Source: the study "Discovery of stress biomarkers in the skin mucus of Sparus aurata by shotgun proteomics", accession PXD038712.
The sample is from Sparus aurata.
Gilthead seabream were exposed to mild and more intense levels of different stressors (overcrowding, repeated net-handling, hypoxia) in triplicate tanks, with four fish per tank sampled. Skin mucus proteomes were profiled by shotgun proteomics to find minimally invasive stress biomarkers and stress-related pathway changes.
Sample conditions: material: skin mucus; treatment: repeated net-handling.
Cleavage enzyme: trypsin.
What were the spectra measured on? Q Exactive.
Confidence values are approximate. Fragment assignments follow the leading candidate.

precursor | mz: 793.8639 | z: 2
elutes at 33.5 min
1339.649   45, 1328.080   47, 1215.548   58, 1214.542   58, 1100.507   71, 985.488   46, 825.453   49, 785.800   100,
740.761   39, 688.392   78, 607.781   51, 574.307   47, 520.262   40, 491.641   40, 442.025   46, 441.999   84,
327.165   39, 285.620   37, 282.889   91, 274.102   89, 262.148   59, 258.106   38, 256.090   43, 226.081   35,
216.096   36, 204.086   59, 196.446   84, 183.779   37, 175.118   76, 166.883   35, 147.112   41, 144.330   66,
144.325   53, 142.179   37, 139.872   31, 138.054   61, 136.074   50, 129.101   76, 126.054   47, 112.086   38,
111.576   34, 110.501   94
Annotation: y_1 = 175.118, y_2 = 262.148, y_6 = 688.392, y_7 = 825.453, y_8 = 985.488, y_9 = 1100.507, y_10 = 1214.542, y_10++ = 607.781, b_3 = 274.102, b_3-H2O = 256.090, immonium R-NH3 = 112.086, y_10 M+1 = 1215.548
Putative peptide: GDTVNDC[Carbamidomethyl]HAEIISR (prob. 0.99)
Modified residues: carbamidomethylation on C7 | Molecular formula: C63H103N21O25S | Bonds covered: 8 of 13 | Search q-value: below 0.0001 | Species: Sparus aurata | Neutral mass: 1585.713 Da